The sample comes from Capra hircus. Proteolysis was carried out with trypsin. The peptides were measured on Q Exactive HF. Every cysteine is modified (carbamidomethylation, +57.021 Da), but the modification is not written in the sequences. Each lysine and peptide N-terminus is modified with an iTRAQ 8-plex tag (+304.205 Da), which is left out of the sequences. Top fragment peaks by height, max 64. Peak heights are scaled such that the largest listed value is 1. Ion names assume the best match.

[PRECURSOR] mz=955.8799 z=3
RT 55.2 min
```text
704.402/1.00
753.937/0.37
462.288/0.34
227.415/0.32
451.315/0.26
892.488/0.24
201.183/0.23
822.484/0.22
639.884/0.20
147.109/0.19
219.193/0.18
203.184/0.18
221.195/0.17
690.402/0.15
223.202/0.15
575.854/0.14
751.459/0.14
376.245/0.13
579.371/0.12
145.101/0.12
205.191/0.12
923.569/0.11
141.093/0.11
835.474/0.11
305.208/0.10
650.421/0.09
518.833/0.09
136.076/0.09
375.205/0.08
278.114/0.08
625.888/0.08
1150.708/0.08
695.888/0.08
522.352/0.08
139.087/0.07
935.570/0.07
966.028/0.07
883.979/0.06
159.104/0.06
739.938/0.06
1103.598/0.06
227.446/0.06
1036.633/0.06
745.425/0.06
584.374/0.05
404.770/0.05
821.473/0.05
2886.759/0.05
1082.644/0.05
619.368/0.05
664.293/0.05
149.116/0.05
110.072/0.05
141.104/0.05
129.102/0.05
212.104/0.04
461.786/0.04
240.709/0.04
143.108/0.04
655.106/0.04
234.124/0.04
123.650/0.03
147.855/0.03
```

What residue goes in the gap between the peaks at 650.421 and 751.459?
The spacing comes out at 101.038. That corresponds to threonine (T), residue mass 101.048.

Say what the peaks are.
y1 +K	451.315
y2 +A	522.352
y3 +G	579.371
y4 +A	650.421
y5 +T	751.459
y6 +A	822.484
y7 +L	935.570
y8 +F	1082.644
b1 +A	376.245
b2(2+) +K	404.770
b3 +D	923.569
b3(2+)	462.288
b4(2+) +I	518.833
b5 +N	1150.708
b5(2+)	575.854
b6(2+) +Q	639.884
b7(2+) +E	704.402
b8(2+) +V	753.937
b9(2+) +Y	835.474
b10(2+) +N	892.488
b11(2+) +F	966.028
b7-NH3(2+)	695.888
b8-NH3(2+)	745.425
b10-NH3(2+)	883.979
int. YN	278.114
Imm-Y	136.076

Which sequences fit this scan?
AKDINQEVYNFLATAGAK (confidence 99%)